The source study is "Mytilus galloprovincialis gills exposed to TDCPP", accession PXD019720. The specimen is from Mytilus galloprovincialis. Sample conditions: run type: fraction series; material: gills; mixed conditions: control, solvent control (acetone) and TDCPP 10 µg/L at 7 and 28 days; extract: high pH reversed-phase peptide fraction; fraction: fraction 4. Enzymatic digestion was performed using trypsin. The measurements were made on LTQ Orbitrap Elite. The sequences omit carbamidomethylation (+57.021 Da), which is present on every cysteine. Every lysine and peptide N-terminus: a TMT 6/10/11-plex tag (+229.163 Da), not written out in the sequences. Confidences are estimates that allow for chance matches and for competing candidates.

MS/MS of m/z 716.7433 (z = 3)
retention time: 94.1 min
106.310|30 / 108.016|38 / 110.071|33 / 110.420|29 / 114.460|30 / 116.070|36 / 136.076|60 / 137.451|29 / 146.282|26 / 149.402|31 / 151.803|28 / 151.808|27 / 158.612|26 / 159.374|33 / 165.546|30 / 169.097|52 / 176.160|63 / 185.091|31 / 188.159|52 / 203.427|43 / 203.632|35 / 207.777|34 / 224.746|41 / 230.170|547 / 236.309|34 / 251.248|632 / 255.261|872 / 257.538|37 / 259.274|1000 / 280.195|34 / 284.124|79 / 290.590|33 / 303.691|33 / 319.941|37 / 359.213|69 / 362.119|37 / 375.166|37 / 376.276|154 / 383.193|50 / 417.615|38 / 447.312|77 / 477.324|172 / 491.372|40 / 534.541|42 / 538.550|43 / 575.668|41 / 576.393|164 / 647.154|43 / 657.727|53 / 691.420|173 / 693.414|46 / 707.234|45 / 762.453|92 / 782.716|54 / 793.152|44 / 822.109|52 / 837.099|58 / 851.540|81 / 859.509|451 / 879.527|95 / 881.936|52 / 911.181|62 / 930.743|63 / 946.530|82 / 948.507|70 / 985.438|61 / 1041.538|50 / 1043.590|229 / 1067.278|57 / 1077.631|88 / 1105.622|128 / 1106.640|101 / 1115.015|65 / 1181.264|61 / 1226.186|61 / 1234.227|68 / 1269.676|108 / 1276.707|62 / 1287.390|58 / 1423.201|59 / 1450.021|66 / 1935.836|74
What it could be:
1. EKYPEPSPADVTK	high, 99%
Chemical formula: C89[13C]12H161N18[15N]3O29
Calculated monoisotopic mass: 2147.2083 Da
Error: -0.1 ppm
Intensity explained: 35%
Bond coverage: 10 of 12
From protein: Peptidase S54 rhomboid domain-containing protein (MGAL_10B089601, A0A8B6CKT6)
Stretches of unproven order: K2-Y3, P4-E5
Fragment matches: 136.076 -> imm. Y, 230.170 -> tag ion, 284.124 -> internal PAD, 359.213 -> b(1), 376.276 -> y(1), 383.193 -> internal PADV, 477.324 -> y(2), 576.393 -> y(3), 691.420 -> y(4), 762.453 -> y(5), 851.540 -> a(3), 859.509 -> y(6), 879.527 -> b(3), 946.530 -> y(7), 1043.590 -> y(8), 1077.631 -> a(5), 1105.622 -> b(5), 1269.676 -> y(10)